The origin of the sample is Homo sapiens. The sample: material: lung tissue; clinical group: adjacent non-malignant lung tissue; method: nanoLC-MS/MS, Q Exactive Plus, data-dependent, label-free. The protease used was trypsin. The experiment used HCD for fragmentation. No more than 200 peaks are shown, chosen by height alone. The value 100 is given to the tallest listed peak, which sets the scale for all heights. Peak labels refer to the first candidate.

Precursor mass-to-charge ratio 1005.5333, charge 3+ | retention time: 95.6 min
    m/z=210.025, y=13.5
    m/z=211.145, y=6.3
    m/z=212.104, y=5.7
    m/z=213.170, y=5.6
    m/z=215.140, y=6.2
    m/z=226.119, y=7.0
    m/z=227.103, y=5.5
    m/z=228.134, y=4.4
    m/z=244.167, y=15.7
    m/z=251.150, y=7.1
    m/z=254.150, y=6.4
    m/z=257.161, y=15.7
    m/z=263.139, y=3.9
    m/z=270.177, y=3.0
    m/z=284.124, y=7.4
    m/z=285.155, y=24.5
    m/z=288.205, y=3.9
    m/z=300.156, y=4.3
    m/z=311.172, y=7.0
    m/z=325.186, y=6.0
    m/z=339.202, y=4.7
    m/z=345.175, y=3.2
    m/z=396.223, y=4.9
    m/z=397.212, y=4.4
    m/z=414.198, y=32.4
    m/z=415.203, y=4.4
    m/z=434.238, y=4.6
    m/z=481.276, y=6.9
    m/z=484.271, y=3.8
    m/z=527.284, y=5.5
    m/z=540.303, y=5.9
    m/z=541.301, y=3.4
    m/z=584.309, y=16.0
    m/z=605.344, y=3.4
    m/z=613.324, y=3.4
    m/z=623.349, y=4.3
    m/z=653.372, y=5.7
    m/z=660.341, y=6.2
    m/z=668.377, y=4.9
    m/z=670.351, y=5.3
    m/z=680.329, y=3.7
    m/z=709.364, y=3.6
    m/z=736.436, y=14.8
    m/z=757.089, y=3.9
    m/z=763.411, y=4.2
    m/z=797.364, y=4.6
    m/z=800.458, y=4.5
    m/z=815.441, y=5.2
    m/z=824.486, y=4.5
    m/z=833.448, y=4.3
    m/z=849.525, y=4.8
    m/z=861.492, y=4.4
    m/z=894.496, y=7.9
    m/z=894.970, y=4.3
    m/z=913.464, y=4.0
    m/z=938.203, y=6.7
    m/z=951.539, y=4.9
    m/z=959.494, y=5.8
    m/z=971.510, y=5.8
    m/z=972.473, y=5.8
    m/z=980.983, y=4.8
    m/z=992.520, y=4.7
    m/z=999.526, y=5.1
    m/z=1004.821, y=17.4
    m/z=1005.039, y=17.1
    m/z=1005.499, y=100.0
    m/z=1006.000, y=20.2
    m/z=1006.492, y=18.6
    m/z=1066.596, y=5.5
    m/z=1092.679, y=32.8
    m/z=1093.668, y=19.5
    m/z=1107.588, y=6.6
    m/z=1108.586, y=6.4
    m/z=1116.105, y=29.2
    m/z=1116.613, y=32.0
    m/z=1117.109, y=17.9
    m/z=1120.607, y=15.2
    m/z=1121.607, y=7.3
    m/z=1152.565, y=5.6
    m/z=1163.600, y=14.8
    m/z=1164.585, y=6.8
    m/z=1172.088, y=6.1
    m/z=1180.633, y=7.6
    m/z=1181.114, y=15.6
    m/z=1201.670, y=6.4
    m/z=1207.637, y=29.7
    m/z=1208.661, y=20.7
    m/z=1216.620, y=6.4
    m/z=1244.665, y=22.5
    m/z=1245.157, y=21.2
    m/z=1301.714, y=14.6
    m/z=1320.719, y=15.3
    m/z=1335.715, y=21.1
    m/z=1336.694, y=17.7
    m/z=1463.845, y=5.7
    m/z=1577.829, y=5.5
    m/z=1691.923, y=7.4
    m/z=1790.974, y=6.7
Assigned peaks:
288.21,y2
653.37,y5
1120.61,y10
1207.64,y11
1320.72,y12
1691.92,y16
1790.97,y17
1116.11,y21 2+
1180.63,y22 2+
1244.67,y24 2+
285.16,b3
414.20,b4
527.28,b5
584.31,b6
1107.59,y21-NH3 2+
257.16,a3
999.53,parent-H2O 3+
284.12,int(PEG)
300.16,int(GLE)
540.30,int(PETIV)
415.20,b4 isotope
1116.61,y21 2+ isotope
1117.11,y21 2+ 2nd isotope
1121.61,y10 isotope
1245.16,y24 2+ isotope
Rank 1: [Carbamyl]-AGLELGAEPETIVNSGLISPEGLAIDHIR [probable]
Molecular formula: C131H216N36O45; Theoretical neutral mass: 3013.5720 Da; Share of listed intensity explained: 34%; Protein match: Nidogen-2 (NID2, Q14112); Residues: 1169-1197; Protein's organism: Homo sapiens; Precursor neutral mass: 3013.578 Da; Order taken from the database: A1-L3, P9-I12, N14-L17, P20-A24, I25-H27, I28-R29